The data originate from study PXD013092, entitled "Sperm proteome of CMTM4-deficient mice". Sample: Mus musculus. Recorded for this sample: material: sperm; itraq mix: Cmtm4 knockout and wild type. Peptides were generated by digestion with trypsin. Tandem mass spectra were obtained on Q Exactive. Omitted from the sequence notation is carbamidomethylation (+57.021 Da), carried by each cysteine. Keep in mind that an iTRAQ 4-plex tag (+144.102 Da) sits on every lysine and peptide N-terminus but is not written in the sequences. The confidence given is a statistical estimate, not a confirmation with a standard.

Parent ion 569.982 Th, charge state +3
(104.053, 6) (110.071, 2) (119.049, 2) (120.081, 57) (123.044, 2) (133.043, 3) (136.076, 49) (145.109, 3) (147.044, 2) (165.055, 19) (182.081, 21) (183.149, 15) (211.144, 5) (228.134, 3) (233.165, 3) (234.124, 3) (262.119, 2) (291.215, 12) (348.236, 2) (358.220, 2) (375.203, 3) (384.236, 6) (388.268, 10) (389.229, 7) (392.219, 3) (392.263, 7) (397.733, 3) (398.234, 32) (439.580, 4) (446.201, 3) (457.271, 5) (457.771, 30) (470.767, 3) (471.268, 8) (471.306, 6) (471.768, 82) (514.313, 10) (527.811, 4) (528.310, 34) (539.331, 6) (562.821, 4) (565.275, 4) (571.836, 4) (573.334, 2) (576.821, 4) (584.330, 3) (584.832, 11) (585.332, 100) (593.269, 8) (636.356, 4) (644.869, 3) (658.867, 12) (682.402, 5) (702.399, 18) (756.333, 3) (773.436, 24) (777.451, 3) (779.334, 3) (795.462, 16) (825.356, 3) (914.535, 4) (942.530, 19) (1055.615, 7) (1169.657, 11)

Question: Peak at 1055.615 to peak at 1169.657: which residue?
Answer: The step is 114.042; asparagine (N) has residue mass 114.043 and matches it.

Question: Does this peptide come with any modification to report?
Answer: Negative.

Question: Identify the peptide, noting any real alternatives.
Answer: KYSQFINFPIY
Confidence in the match: 99%

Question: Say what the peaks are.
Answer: immonium F = 120.081, immonium Y = 136.076, cleaved tag = 145.109, y1 = 182.081, int. PI-CO = 183.149, int. PI = 211.144, int. IN = 228.134, int. NF-CO = 234.124, int. NF = 262.119, int. FIN = 375.203, b4-H2O 2+ = 389.229, y3 = 392.219, b4 2+ = 398.234, b5 2+ = 471.768, b6 2+ = 528.310, b7-NH3 2+ = 576.821, b7 2+ = 585.332, b8 2+ = 658.867, b4-H2O = 777.451, b4 = 795.462, a5 = 914.535, b5 = 942.530, b6 = 1055.615, b7 = 1169.657

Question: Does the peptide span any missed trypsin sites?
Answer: 1, located after K1.

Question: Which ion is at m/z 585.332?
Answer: m/z 585.332 is labelled b7 2+, which refers to the first 7 residues (KYSQFIN), charge 2+.

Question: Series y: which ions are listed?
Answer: y1 and y3.